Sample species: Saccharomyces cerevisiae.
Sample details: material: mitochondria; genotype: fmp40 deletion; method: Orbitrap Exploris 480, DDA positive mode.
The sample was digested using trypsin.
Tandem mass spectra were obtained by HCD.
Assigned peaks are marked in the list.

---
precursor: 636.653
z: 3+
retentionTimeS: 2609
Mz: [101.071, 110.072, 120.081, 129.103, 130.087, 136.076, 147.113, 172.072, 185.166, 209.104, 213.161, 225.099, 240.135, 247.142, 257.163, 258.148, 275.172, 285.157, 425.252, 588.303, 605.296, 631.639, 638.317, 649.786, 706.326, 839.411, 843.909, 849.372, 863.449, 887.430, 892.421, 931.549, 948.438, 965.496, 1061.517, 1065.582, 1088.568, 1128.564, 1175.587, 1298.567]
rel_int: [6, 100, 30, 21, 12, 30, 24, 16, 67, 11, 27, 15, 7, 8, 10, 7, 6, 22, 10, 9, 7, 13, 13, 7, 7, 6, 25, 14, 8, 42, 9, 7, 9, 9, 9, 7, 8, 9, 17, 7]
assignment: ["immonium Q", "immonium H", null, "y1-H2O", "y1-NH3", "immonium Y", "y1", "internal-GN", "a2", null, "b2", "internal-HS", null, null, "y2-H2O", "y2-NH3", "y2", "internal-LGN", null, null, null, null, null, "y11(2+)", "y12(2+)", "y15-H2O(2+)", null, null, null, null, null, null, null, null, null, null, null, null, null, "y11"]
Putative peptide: VLGNLLM[+15.9949]DGHSSVMYQK (60%) or VLGNLLMDGHSSVM[+15.9949]YQK (30%)
Same sequence; the site is what is uncertain.
Precursor neutral mass: 1906.937 Da